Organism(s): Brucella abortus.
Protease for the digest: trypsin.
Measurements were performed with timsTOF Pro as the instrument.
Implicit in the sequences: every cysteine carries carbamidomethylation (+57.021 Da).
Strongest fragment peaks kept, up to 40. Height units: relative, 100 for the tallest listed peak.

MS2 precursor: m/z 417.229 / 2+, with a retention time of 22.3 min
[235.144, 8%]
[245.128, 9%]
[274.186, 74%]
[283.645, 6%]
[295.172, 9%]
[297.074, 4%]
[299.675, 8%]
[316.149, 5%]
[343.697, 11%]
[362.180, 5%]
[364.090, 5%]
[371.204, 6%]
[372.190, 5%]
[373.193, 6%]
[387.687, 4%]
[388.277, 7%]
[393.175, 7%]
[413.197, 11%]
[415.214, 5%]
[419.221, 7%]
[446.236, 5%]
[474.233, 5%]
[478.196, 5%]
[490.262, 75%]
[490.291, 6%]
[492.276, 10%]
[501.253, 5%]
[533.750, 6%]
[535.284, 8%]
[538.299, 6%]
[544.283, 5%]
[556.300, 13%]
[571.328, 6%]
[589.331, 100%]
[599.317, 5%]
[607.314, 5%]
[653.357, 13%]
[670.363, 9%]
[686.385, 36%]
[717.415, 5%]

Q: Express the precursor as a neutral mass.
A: Applying (m/z − 1.00728) × 2 yields 832.443 Da.

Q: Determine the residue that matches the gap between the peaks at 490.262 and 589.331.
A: The difference is 99.069, which corresponds to valine (V), residue mass 99.068.

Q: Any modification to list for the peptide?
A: No reportable modification.

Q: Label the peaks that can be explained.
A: y5 at 589.331, y4 at 490.262, y2 at 274.186, y6 at 686.385, y6 2+ at 343.697, b2 at 245.128, y5 2+ at 295.172, y3-H2O at 371.204, y5-H2O at 571.328, y3-NH3 at 372.190, VTD internal at 316.149

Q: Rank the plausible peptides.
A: FPVTDVR [98%]

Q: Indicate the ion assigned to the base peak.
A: The signal at m/z 589.331 corresponds to y5, namely the last 5 residues (VTDVR), charge 1+.

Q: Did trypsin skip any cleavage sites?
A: None were missed.

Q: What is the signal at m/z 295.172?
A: m/z: 295.172 | Ion: y5 2+ | Description: the last 5 residues (VTDVR), charge 2+